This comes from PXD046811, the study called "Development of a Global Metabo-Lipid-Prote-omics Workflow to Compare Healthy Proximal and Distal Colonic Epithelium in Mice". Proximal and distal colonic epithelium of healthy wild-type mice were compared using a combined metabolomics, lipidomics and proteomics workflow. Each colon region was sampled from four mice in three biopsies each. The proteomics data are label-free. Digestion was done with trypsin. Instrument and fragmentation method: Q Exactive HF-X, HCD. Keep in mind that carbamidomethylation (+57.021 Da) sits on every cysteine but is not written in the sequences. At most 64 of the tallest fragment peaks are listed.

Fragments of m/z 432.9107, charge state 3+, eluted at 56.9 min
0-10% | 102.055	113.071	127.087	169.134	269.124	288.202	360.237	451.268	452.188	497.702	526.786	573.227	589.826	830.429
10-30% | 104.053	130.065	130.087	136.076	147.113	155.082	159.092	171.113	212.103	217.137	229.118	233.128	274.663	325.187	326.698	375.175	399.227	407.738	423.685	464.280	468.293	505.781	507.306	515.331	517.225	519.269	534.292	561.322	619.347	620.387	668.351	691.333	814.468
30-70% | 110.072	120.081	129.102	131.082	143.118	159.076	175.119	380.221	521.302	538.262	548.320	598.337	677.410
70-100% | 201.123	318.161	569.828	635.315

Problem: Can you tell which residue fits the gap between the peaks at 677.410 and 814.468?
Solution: A residue mass of 137.059, that of histidine (H), matches the observed gap of 137.058.

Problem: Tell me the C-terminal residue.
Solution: That is lysine (K).

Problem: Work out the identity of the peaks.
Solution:
  147.113 y_1
  360.237 y_3
  507.306 y_4
  620.387 y_5
  677.410 y_6
  814.468 y_7
  407.738 y_7(2+)
  464.280 y_8(2+)
  521.302 y_9(2+)
  569.828 y_10(2+)
  380.221 y_10(3+)
  598.337 y_11(2+)
  159.076 b_2
  129.102 y_1-H2O
  130.087 y_1-NH3
  399.227 y_7-NH3(2+)
  589.826 y_11-NH3(2+)
  131.082 a_2
  269.124 internal GPN
  325.187 internal PNL
  519.269 internal PNLHG
  110.072 Imm-H
  120.081 Imm-F

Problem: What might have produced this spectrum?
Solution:
  TGPNLHGLFGRK (very high)